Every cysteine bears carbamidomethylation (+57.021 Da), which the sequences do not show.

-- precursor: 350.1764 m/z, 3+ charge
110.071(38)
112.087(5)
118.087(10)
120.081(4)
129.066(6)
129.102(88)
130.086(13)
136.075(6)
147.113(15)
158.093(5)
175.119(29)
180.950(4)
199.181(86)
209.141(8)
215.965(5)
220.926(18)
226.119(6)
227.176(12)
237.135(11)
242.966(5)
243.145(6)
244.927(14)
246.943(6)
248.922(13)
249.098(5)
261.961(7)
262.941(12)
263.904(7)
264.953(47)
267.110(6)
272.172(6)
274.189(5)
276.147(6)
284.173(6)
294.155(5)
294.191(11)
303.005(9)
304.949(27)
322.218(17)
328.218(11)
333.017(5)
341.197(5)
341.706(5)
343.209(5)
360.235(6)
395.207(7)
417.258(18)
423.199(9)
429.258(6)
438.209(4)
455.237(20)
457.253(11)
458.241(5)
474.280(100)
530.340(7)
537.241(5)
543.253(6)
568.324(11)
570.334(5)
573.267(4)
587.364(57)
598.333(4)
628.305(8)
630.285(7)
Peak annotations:
147.113  y1
284.173  y2
237.135  b2
294.155  b3
423.199  b4
537.241  b5
129.102  y1-18
130.086  y1-17
395.207  y3-18
276.147  b3-18
209.141  a2
110.071  immonium H
Possible identities: {"HVGENVEHK": 0.90}
Molecular formula: C44H69N15O15
Calculated mass: 1047.5098 Da
Precursor mass error: -2.3 ppm
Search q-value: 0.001
Observed mass: 1047.507 Da
Residues the ladder does not order: H1-V2, V6-E7

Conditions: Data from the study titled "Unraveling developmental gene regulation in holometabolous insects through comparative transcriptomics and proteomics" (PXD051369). The sample material stems from Bombyx mori. Peptides were produced with trypsin as the protease. The measurements used Orbitrap Exploris 480 as the mass spectrometer and HCD for fragmentation.